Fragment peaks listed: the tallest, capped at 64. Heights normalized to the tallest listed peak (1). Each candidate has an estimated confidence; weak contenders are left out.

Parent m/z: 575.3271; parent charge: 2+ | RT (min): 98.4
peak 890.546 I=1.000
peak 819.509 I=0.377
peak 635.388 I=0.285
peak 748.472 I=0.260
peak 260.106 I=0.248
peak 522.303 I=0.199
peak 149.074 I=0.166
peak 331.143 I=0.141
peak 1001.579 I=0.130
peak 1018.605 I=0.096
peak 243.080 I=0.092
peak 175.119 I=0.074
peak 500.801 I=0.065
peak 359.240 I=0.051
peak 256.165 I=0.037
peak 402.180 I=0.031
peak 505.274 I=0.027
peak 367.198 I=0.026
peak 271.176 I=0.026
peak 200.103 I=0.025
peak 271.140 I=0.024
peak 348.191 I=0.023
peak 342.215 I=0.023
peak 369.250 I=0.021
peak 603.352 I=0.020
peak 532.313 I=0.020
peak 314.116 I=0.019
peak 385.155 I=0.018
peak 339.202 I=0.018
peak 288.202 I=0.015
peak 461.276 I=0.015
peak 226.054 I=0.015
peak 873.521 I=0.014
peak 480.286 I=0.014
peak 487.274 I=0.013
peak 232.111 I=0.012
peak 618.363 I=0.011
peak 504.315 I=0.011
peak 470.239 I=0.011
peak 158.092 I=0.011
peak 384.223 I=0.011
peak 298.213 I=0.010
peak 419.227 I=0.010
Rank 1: MQAALLYALR (very high)
Monoisotopic mass: 1148.6376 Da; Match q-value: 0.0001; From protein: Sestrin-2 (SESN2, P58004); Organism: Homo sapiens; Precursor neutral mass: 1148.640 Da; Stretches of unproven order: none
Peak labels: 158.092 -> y1-NH3, 175.119 -> y1, 200.103 -> int(QA), 232.111 -> a2, 243.080 -> b2-NH3, 256.165 -> int(AAL), 260.106 -> b2, 271.140 -> int(QAA), 271.176 -> y2-NH3, 288.202 -> y2, 298.213 -> int(ALL), 314.116 -> b3-NH3, 331.143 -> b3, 342.215 -> y3-NH3, 348.191 -> int(LYA), 359.240 -> y3, 369.250 -> int(AALL), 384.223 -> int(QAAL), 385.155 -> b4-NH3, 402.180 -> b4, 461.276 -> int(ALLY), 505.274 -> y4-NH3, 522.303 -> y4, 618.363 -> y5-NH3, 635.388 -> y5, 748.472 -> y6, 819.509 -> y7, 873.521 -> y8-NH3, 890.546 -> y8, 1001.579 -> y9-NH3, 1018.605 -> y9

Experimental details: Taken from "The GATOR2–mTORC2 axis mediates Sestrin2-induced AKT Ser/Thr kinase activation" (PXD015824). The biological source of the sample is Homo sapiens. The sample: strain: HepG2; material: cell lysate; extract: anti-Flag pull-down; time: 24 h after adenovirus. Enzyme used for proteolysis: trypsin. The instrument was Orbitrap Fusion, and the fragmentation method was HCD.